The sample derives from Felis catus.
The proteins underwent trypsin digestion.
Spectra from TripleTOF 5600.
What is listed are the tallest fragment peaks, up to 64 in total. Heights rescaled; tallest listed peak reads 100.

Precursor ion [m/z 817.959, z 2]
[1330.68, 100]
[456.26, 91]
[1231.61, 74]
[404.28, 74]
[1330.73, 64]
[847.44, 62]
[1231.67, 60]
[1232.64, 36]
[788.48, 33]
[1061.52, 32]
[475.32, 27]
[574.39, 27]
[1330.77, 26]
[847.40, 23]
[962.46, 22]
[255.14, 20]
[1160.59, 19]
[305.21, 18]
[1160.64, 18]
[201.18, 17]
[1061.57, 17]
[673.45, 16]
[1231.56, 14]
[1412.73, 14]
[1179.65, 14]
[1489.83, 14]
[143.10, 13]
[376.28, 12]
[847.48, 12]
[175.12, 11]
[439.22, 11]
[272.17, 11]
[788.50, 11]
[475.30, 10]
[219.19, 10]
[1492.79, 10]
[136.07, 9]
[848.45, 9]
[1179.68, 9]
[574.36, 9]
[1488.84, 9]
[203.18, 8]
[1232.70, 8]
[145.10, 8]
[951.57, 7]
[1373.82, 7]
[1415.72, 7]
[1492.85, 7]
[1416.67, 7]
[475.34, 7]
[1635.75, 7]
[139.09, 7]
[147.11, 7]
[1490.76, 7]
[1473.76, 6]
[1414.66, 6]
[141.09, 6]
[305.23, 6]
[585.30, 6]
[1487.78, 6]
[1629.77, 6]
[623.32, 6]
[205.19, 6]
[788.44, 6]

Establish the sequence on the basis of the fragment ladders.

For the precursor at m/z 817.959 in charge state 2+, the neutral mass is 1633.903 Da.

The y-ion series, read from the C-terminus, with a start of 19.018 (water plus a proton):
y1 175.12: +156.10 = R
y2 272.17: +97.05 = P
y4 456.26: +184.09 = a gap consistent with P + S
y5 585.30: +129.04 = E
y7 847.44: +262.14 = a gap consistent with V + Y
y8 962.46: +115.02 = D
y9 1061.52: +99.06 = V
y10 1160.59: +99.07 = V
y11 1231.61: +71.02 = A
Final y -> MH+: 403.30 = V with the terminal +304.21

b-ion ladder, read starting at the N-terminus, from a single proton (1.007):
b1 404.28: +403.27 = V with the terminal +304.21
b2 475.32: +71.04 = A
b3 574.39: +99.07 = V
b4 673.45: +99.06 = V
b5 788.48: +115.03 = D
b? 1179.65: +391.17 = a gap of unknown composition

Together the steps give [+304.2054]-VAVVD<gap 262.14>E<gap 184.09>PR, with each open stretch written as its mass.

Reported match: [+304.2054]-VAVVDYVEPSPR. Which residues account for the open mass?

YV weighs 262.132, for the gap of 262.14.
PS weighs 184.085, for the gap of 184.09.
The peptide's calculated mass is 1633.898 Da.

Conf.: high
Interpreted peaks: 456.26: y4, 1231.61: y11, 404.28: b1, 847.44: y7, 788.48: b5, 1061.52: y9, 475.32: b2, 574.39: b3, 962.46: y8, 255.14: y2-NH3, 1160.59: y10, 305.21: tag ion, 673.45: b4, 1179.65: b8, 376.28: a1, 175.12: y1, 439.22: y4-NH3, 272.17: y2, 585.30: y5